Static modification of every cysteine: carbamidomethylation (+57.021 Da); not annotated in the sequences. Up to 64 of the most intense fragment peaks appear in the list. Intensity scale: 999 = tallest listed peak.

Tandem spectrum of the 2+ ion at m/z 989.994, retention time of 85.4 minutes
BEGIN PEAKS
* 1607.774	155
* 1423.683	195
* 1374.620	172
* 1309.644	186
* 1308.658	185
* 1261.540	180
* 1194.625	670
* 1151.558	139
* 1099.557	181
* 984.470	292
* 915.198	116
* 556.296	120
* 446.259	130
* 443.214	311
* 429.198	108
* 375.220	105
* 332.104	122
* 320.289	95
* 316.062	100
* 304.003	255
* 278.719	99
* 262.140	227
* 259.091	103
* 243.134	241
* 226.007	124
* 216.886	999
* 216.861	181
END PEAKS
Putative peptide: IEEALDNPINYNFAIDK
ID confidence: confident
PTMs: none
Chemical formula: C89H135N21O30
Monoisotopic mass: 1977.9684 Da
Backbone bonds with an ion: 9 of 16
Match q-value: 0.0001
Protein: Small ribosomal subunit protein mS26 (mrps26, Q6DH29)
Residues: 180-196
Protein's organism: Danio rerio
Observed mass: 1977.973 Da
Ion assignments:
1194.63,y10
443.21,b4
984.47,y8
243.13,b2
262.14,y2
1423.68,y12
1308.66,y11
446.26,y4
556.30,b5
429.20,internal EALD
375.22,y3
259.09,internal EE

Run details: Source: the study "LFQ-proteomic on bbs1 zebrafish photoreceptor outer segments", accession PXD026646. Sample: Danio rerio. Study of the role of Bbs1/BBSome in zebrafish photoreceptor outer segment protein composition. Outer segments were mechanically isolated and sucrose-gradient enriched from adult (5 month) zygotic bbs1 mutants and wild-type sibling controls (4 pooled samples each) and analysed by label-free quantitative proteomics. Sample details: material: photoreceptor outer segments (retina); genotype: bbs1 knockout; time: adult, 5 months; extract: sucrose gradient enriched outer segments. Digestion was done with trypsin. The mass spectrometer used was Q Exactive HF, with HCD as the fragmentation method.